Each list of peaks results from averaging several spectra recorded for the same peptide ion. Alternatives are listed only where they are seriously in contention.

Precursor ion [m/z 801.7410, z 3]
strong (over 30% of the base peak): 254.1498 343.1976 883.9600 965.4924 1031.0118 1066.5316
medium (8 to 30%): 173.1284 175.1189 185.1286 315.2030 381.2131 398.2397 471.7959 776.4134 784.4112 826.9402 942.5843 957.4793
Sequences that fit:
* ASLAMYNTHEEVDRLVTGLQR, probability 90%
Modified residues: none; Chemical formula: C102H167N31O34S; Explained intensity: 87%; Bond coverage: 8 of 20; Protein match: Cysteine desulfurase (sufS, P77444); Residues: 380-400; Organism: Escherichia coli; Order taken from the database: A1-L3, H9-D13, R14-Q20
Labelled peaks: 175.1189 = y_1; 185.1286 = int. LA; 254.1498 = b_3-H2O; 315.2030 = a_4; 343.1976 = b_4; 471.7959 = y_8²⁺; 776.4134 = y_13²⁺; 826.9402 = y_14²⁺; 883.9600 = y_15²⁺; 942.5843 = y_8; 965.4924 = y_16²⁺; 1031.0118 = y_17²⁺; 1066.5316 = y_18²⁺

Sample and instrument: Source organism: Escherichia coli. Peptides were fragmented with HCD.